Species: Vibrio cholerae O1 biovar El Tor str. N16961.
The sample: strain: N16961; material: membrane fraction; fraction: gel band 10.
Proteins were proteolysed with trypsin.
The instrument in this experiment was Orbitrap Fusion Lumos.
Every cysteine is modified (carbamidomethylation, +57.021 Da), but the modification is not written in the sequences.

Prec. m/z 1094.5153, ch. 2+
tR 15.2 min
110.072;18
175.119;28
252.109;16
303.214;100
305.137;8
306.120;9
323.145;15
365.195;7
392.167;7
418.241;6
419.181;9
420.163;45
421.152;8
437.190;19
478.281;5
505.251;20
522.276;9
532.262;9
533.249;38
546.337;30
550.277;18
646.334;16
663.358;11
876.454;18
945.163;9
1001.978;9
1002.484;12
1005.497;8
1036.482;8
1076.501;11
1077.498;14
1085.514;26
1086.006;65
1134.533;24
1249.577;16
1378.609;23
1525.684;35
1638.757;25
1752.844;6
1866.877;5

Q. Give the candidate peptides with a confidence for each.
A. {"QGHNILFEDEESQDKDKR": "high, 99%"}

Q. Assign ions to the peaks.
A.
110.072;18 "immonium H"
175.119;28 "y1"
252.109;16 "internal-HN"
303.214;100 "y2"
305.137;8 "b3-H2O"
306.120;9 "b3-NH3"
323.145;15 "b3"
365.195;7 "internal-HNI"
392.167;7 "?"
418.241;6 "y3"
419.181;9 "b4-H2O"
420.163;45 "b4-NH3"
421.152;8 "?"
437.190;19 "b4"
478.281;5 "internal-HNIL"
505.251;20 "?"
522.276;9 "a5"
532.262;9 "b5-H2O"
533.249;38 "b5-NH3"
546.337;30 "y4"
550.277;18 "b5"
646.334;16 "b6-NH3"
663.358;11 "b6"
876.454;18 "y7"
945.163;9 "?"
1001.978;9 "y16++"
1002.484;12 "y16++ 13C"
1005.497;8 "y8"
1036.482;8 "b9-H2O"
1076.501;11 "?"
1077.498;14 "?"
1085.514;26 "precursor-H2O++"
1086.006;65 "precursor-NH3++"
1134.533;24 "y9"
1249.577;16 "y10"
1378.609;23 "y11"
1525.684;35 "y12"
1638.757;25 "y13"
1752.844;6 "?"
1866.877;5 "?"

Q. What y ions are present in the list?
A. y1, y2, y3, y4, y7, y8, y9, y10, y11, y12, y13 and y16.